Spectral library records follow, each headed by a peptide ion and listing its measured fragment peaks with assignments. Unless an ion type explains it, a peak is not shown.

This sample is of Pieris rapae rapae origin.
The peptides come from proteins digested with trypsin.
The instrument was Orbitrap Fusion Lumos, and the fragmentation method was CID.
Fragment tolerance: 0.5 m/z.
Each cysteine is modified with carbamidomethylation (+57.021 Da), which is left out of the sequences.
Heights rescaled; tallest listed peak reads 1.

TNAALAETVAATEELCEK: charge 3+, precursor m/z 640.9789
287.09:0.20 <b3>
436.14:1.00 <y3 or b9(2+)>
507.72:0.26 <b11(2+)>
549.00:0.28 <y4>
557.67:0.33 <b12(2+)>
677.98:0.38 <y5 or b14-18(2+)>
686.77:0.22 <b14(2+)>
716.95:0.22 <y13-18(2+)>
743.42:0.56 <b15(2+)>
772.07:0.24 <b8>
807.24:0.20 <y6>
844.48:0.26 <y16-18(2+)>
853.49:0.23 <y16(2+)>
Certainty: firm, 99%

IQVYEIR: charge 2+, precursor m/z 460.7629
214.13:0.03 <a2>
225.12:0.09 <b2-17>
242.09:0.55 <b2>
288.19:0.12 <y2>
341.11:0.18 <b3>
404.25:0.11 <y6(2+)>
417.15:0.06 <y3>
451.42:0.10 <precursor-18(2+)>
580.20:0.38 <y4>
581.20:0.08 <y4 M+1>
633.26:0.03 <b5>
679.29:1.00 <y5>
680.28:0.32 <y5 M+1>
790.31:0.03 <y6-17>
807.31:0.04 <y6>
Certainty: firm, 99%